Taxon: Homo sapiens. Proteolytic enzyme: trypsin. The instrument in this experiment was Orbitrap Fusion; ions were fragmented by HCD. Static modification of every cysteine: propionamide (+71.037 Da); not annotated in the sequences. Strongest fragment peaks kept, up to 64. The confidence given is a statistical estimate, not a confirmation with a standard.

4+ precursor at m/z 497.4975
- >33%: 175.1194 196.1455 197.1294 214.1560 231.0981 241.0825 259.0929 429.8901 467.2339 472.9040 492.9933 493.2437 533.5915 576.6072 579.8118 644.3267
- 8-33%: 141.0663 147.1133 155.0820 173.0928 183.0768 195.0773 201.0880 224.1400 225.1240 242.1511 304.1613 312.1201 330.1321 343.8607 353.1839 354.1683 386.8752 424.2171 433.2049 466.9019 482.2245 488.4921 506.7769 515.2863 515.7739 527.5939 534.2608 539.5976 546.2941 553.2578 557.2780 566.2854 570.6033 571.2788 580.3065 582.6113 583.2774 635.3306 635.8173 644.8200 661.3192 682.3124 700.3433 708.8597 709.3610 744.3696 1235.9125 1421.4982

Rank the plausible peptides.
QLEEAEEEAQRANASRR
Confidence: confident
Other contenders: -

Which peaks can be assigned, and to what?
173.0928 (int EA-28) | 175.1194 (y1) | 183.0768 (int EA-18) | 201.0880 (int EA) | 214.1560 (a2) | 224.1400 (b2-18) | 225.1240 (b2-17) | 231.0981 (int EE-28) | 241.0825 (int EE-18) | 242.1511 (b2) | 259.0929 (int EE) | 312.1201 (int EEA-18) | 330.1321 (int EEA) | 343.8607 (y9^3) | 353.1839 (b3-18) | 354.1683 (b3-17) | 386.8752 (y10^3) | 429.8901 (y11^3) | 472.9040 (y12^3) | 482.2245 (b4-18) | 492.9933 (parent-18^4) | 493.2437 (parent-17^4) | 506.7769 (y9-17^2) | 515.2863 (y9^2) | 539.5976 (y14^3) | 553.2578 (b5-18) | 571.2788 (b5) | 579.8118 (y10^2) | 582.6113 (y15^3) | 635.3306 (y11-18^2) | 635.8173 (y11-17^2) | 644.3267 (y11^2) | 682.3124 (b6-18) | 700.3433 (y12-17^2) | 708.8597 (y12^2) | 744.3696 (y13^2)

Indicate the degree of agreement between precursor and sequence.
The calculated value is m/z 497.4951, and the resulting error is +4.7 ppm.

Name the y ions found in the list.
y1, y9, y10, y11, y12, y13, y14 and y15.

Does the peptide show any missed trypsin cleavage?
2 (after R11 and R16).